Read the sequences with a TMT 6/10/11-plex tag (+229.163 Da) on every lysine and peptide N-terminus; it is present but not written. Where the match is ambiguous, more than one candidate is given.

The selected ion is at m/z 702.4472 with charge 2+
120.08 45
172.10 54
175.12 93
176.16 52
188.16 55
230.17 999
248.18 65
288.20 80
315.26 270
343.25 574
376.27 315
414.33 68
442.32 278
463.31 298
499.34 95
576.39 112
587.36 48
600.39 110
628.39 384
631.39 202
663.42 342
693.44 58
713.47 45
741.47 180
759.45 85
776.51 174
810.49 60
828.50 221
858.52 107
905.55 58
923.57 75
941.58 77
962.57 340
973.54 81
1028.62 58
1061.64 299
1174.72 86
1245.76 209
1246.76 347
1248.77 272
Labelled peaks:
* 376.27 = y1 +K
* 463.31 = y2 +S
* 576.39 = y3 +I
* 663.42 = y4 +S
* 776.51 = y5 +I
* 905.55 = y6 +E
* 962.57 = y7 +G
* 1061.64 = y8 +V
* 343.25 = b1 +L
* 442.32 = b2 +V
* 499.34 = b3 +G
* 628.39 = b4 +E
* 741.47 = b5 +I
* 828.50 = b6 +S
* 941.58 = b7 +I
* 1028.62 = b8 +S
* 810.49 = b6-H2O
* 923.57 = b7-H2O
* 315.26 = a1
* 414.33 = a2
* 600.39 = a4
* 713.47 = a5
* 693.44 = p-H2O^2
* 230.17 = cleaved tag
Hits: {"LVGEISISK": "confident, 99%"}
Modifications: only the fixed ones
Error: -0.2 ppm
Explained intensity: 74%
Bond coverage: 8 of 8
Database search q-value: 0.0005
Protein match: SD03973p (Dmel\CG11807, Q7K490)
Location: 57-65
Species: Drosophila melanogaster
Precursor neutral mass: 1402.880 Da
Order not fixed by the main ion series: none

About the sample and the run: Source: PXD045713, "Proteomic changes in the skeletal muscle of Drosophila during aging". The biological material was derived from Drosophila melanogaster. Recorded for this sample: run type: fraction series; strain: w1118; material: thorax (skeletal muscle), male; mixed conditions: age 1 week and 8 weeks; fraction: 2. Protein cleavage by trypsin. The measurements used Orbitrap Fusion as the mass spectrometer and HCD for fragmentation.